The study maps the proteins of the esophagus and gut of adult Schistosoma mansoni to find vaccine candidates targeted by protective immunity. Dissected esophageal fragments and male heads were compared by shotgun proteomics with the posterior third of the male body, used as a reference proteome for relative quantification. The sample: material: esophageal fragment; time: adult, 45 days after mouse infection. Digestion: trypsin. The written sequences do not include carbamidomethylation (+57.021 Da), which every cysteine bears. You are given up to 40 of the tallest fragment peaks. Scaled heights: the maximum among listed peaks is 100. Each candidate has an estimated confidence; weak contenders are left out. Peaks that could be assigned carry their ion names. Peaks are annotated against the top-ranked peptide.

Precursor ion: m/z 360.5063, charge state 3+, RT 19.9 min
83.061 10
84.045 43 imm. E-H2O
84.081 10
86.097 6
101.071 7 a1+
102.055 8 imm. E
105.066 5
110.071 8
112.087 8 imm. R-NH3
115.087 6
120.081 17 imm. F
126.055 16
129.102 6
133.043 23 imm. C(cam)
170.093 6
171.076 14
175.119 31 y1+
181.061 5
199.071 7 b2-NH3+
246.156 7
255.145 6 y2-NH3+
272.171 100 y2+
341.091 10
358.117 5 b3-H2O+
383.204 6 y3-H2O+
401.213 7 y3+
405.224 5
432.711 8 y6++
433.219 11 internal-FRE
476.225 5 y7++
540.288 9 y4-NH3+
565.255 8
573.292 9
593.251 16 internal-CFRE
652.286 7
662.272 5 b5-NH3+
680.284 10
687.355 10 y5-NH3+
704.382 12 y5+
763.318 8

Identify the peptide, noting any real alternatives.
{"QSCFREPR": 0.99}

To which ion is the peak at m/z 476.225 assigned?
Peak at m/z 476.225, assigned y7++: the last 7 residues (SCFREPR), charge 2+.

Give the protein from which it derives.
Small ribosomal subunit protein uS2 (A0A3Q0KTS6), residues 113 to 120.

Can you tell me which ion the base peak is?
m/z 272.171 corresponds to y2+, i.e. the last 2 residues (PR), charge 1+.

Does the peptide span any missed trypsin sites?
The count is 1, after R5.